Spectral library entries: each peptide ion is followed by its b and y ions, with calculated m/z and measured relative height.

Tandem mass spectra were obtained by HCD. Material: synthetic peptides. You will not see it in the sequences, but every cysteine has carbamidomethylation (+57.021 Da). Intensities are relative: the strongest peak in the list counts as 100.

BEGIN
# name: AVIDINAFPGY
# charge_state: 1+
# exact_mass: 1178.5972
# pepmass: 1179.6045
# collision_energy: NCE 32
mz	INTENSITY	annotation
844.456	10	b_8
697.388	84	b_7
626.351	22	b_6
512.308	26	b_5
483.224	39	y_4
399.224	94	b_4
336.155	100	y_3
284.197	12	b_3
239.103	5	y_2
182.081	5	y_1
171.113	33	b_2
END

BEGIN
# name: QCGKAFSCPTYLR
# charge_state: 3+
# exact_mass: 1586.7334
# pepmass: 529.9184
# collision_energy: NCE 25
mz	INTENSITY	annotation
1114.535	1	y_9
1043.498	1	y_8
939.381	2	b_8
896.429	5	y_7
809.397	6	y_6
779.350	4	b_7
730.345	9	y_12^2+
650.776	1	b_11^2+
650.329	13	y_11^2+
649.367	100	y_5
621.819	1	y_10^2+
569.244	1	b_10^2+
552.314	12	y_4
545.250	1	b_5
470.194	4	b_8^2+
451.266	10	y_3
448.718	2	y_7^2+
405.202	10	y_6^2+
390.179	3	b_7^2+
346.118	1	b_3
325.187	36	y_5^2+
289.096	4	b_2
288.203	5	y_2
175.119	13	y_1
END

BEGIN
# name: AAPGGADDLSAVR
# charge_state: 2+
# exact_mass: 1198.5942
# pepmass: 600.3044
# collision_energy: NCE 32
mz	INTENSITY	annotation
1057.527	6	y_11
960.474	30	y_10
903.453	13	y_9
846.432	4	y_8
775.394	11	y_7
660.367	10	y_6
564.786	2	y_12^2+
545.341	9	y_5
529.267	100	y_11^2+
432.257	6	y_4
425.214	1	b_6
354.177	1	b_5
345.224	1	y_3
274.187	1	y_2
175.119	6	y_1
143.081	2	b_2
END

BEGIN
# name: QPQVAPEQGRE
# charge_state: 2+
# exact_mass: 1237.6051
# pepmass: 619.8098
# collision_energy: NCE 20
mz	INTENSITY	annotation
1013.501	3	y_9
885.442	5	y_8
786.374	39	y_7
750.378	1	b_7
715.337	100	y_6
618.284	2	y_5
555.781	3	y_10^2+
546.283	1	b_10^2+
524.283	2	b_5
507.254	65	y_9^2+
489.242	5	y_4
453.246	2	b_4
443.225	1	y_8^2+
393.691	2	y_7^2+
361.183	5	y_3
358.172	3	y_6^2+
354.177	1	b_3
304.162	1	y_2
226.119	1	b_2
148.060	1	y_1
END

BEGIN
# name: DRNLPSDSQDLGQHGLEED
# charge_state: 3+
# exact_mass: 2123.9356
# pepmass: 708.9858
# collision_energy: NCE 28
mz	INTENSITY	annotation
1426.656	6	b_13
1241.576	5	b_11
1240.544	3	y_11
1128.492	38	b_10
1112.485	20	y_10
1013.465	8	b_9
997.458	21	y_9
996.456	29	b_18^2+
931.935	100	b_17^2+
927.411	6	y_17^2+
885.406	24	b_8
884.374	42	y_8
867.414	57	b_16^2+
813.848	6	y_15^2+
810.872	49	b_15^2+
798.374	46	b_7
782.361	14	b_14^2+
699.294	17	y_6
683.347	16	b_6
621.291	4	b_11^2+
596.315	4	b_5
564.749	22	b_10^2+
556.746	3	y_10^2+
507.236	3	b_9^2+
499.262	98	b_4
443.207	14	b_8^2+
399.691	8	b_7^2+
392.130	9	y_3
386.178	10	b_3
342.177	2	b_6^2+
298.661	3	b_5^2+
272.135	3	b_2
263.087	38	y_2
134.045	66	y_1
END

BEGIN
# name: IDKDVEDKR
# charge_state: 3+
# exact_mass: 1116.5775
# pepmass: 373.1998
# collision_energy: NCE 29
mz	INTENSITY	annotation
761.379	72	y_6
646.352	40	y_5
547.283	24	y_4
502.754	85	y_8^2+
472.240	8	b_4
445.241	41	y_7^2+
418.241	11	y_3
381.193	6	y_6^2+
303.214	100	y_2
229.118	18	b_2
209.624	6	y_3^2+
175.119	96	y_1
END

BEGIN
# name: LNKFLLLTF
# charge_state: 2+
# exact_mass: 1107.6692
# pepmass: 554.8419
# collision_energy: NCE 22
mz	INTENSITY	annotation
995.592	11	y_8
943.598	31	b_8
881.549	20	y_7
842.550	75	b_7
753.455	5	y_6
729.466	42	b_6
616.382	27	b_5
606.386	3	y_5
503.298	4	b_4
493.302	14	y_4
472.302	29	b_8^2+
421.779	6	b_7^2+
380.218	20	y_3
365.237	1	b_6^2+
356.229	6	b_3
267.134	100	y_2
228.134	12	b_2
166.086	44	y_1
END

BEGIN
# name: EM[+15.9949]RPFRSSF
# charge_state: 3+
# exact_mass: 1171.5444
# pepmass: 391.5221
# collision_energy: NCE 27
mz	INTENSITY	annotation
740.373	21	y_6
643.320	31	y_5
522.258	24	y_8^2+
504.240	17	b_8^2+
496.251	34	y_4
448.741	60	y_7^2+
370.690	15	y_6^2+
340.150	20	y_3
253.118	10	y_2
166.086	100	y_1
END

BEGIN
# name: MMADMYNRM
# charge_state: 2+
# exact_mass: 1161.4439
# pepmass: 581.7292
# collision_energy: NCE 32
mz	INTENSITY	annotation
1031.411	29	y_8
900.370	100	y_7
829.333	37	y_6
714.306	44	y_5
583.266	24	y_4
449.152	6	b_4
420.202	6	y_3
357.657	1	y_5^2+
334.125	6	b_3
306.159	2	y_2
263.088	22	b_2
150.058	1	y_1
END

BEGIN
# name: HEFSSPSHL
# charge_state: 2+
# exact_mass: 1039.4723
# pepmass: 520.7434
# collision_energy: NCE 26
mz	INTENSITY	annotation
909.385	3	b_8
903.421	54	y_8
774.378	100	y_7
772.326	54	b_7
685.294	2	b_6
627.310	21	y_6
588.241	12	b_5
540.278	11	y_5
501.209	5	b_4
455.196	73	b_8^2+
453.246	26	y_4
414.177	15	b_3
356.193	5	y_3
269.161	34	y_2
267.109	89	b_2
132.102	4	y_1
END

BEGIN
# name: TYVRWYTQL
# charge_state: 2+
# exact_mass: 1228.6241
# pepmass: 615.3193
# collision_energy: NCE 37
mz	INTENSITY	annotation
970.478	36	b_7
965.520	93	y_7
869.430	64	b_6
866.452	37	y_6
706.367	77	b_5
520.288	100	b_4
265.118	78	b_2
132.102	76	y_1
END

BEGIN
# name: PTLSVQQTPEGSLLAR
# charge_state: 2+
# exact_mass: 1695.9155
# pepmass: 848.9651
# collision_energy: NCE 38
mz	INTENSITY	annotation
1599.870	5	y_15
1498.822	10	y_14
1385.738	34	y_13
1298.706	26	y_12
1199.638	61	y_11
1071.579	34	y_10
943.521	46	y_9
842.473	100	y_8
754.409	5	b_7
626.351	4	b_6
616.378	30	y_6
399.224	25	b_4
359.240	6	y_3
312.192	20	b_3
246.156	9	y_2
199.108	60	b_2
175.119	44	y_1
END

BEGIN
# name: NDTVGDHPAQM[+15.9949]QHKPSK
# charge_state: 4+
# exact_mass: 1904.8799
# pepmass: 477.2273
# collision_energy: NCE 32
mz	INTENSITY	annotation
1167.594	6	y_10
788.388	12	y_14^2+
738.854	39	y_13^2+
652.830	14	y_11^2+
597.953	5	y_16^3+
596.352	7	y_5
584.301	68	y_10^2+
559.611	14	y_15^3+
535.774	7	y_9^2+
525.928	50	y_14^3+
500.256	2	y_8^2+
492.905	100	y_13^3+
473.898	2	y_12^3+
459.293	9	y_4
436.226	5	y_7^2+
435.556	13	y_11^3+
389.869	25	y_10^3+
331.198	33	y_3
331.125	5	b_3
298.679	2	y_5^2+
234.145	3	y_2
230.077	22	b_2
147.113	12	y_1
END